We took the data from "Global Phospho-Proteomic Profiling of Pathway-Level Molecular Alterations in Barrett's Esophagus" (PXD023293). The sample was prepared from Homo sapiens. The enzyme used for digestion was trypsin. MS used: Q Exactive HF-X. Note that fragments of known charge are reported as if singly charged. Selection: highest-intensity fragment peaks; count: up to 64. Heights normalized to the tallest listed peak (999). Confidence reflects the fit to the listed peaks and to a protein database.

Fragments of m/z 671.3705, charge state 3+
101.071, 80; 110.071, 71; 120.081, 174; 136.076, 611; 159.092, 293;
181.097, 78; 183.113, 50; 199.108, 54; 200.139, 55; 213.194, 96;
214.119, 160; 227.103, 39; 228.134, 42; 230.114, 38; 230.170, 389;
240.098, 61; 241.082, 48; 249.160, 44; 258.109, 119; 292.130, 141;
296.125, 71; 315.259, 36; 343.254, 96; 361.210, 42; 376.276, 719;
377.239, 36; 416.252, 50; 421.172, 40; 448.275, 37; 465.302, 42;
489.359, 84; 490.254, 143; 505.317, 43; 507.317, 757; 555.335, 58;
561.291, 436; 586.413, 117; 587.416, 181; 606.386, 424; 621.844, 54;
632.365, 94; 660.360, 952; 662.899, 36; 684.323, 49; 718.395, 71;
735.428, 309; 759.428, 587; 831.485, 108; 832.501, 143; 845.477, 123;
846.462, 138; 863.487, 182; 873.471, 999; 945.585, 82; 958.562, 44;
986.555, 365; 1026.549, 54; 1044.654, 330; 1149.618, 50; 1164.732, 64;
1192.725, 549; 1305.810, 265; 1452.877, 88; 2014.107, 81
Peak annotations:
101.071 → imm. Q
136.076 → imm. Y
200.139 → int(NL-CO)
214.119 → int(VN)
228.134 → int(NL)
230.114 → int(QE-CO)
230.170 → intact tag
240.098 → int(QE-H2O)
258.109 → int(QE)
292.130 → int(YQ)
361.210 → b1+
376.276 → y1+
421.172 → int(YQE)
490.254 → b2+
507.317 → y2+
561.291 → b3+
606.386 → y3+
632.365 → a4+
660.360 → b4+
718.395 → y4-NH3+
735.428 → y4+
759.428 → b5+
845.477 → y5-H2O+
846.462 → y5-NH3+
863.487 → y5+
873.471 → b6+
958.562 → a7+
986.555 → b7+
1026.549 → y6+
1149.618 → b8+
Ranking:
- [TMT6plex]-MEAVVNLYQEVMK[TMT6plex] [99%]
Modifications: a TMT 6/10/11-plex tag on the N-terminus and a TMT 6/10/11-plex tag on K13
Molecular formula: C84[13C]8H152N18[15N]2O25S2
Error: +0.4 ppm
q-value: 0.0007
Taxon: Homo sapiens
Measured neutral mass: 2011.090 Da
Order not shown by the fragments: none